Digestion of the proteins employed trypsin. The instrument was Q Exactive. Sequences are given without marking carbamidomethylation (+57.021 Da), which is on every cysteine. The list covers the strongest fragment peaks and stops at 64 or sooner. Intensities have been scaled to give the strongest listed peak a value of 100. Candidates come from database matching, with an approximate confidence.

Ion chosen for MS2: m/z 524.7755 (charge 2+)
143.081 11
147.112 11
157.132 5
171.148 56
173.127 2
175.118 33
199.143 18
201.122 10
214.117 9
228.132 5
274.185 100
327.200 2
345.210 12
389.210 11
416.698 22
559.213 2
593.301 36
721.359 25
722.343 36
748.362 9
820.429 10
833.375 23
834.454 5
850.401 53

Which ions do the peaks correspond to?
171.148 (a2), 175.118 (y1), 199.143 (b2), 228.132 (int VQ), 274.185 (y2), 327.200 (b3), 389.210 (y3), 416.698 (y7-H2O^2+), 593.301 (y5), 722.343 (y6), 833.375 (y7-NH3), 850.401 (y7)

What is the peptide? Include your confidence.
VVQEGFDVR
Estimated confidence: almost certain

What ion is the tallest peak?
m/z 274.185 is identified as y2, representing the last 2 residues (VR), charge 1+.

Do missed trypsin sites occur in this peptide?
None present.

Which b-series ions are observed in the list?
b2 and b3.